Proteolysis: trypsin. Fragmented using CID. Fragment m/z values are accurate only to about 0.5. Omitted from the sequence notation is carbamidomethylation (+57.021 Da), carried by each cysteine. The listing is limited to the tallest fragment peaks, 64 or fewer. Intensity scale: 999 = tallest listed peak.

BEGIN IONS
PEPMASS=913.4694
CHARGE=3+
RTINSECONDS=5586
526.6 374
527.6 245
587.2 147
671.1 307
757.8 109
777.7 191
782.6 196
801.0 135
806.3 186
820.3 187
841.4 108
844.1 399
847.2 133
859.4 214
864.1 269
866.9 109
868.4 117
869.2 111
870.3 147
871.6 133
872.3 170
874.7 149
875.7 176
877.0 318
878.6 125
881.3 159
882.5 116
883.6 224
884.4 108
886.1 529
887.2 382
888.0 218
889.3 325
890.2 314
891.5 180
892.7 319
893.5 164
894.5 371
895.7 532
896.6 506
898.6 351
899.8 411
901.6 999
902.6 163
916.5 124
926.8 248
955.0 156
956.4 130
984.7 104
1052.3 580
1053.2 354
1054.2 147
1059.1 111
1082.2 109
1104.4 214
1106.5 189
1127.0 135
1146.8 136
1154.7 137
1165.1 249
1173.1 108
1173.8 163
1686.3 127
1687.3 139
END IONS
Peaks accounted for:
m/z 526.6: y10++
m/z 671.1: y5+
m/z 820.3: y16++
m/z 841.4: y7+
m/z 844.1: b17++
m/z 881.3: y8-NH3+
m/z 886.1: b9+
m/z 887.2: b9+ 13C
m/z 892.7: b18++
m/z 926.8: y18++
m/z 955.0: y9+
m/z 984.7: b21++
m/z 1052.3: y10+
m/z 1053.2: y10+ 13C
Assignment: TALDSIDGITIGSLDDVPGGAVTTFFR
Match confidence: 0.90
PTMs: none
Chemical formula: C121H192N30O42
Calculated mass: 2737.3810 Da
Error: +1.9 ppm
Explained intensity: 28%
Cleavages seen: 7 of 26
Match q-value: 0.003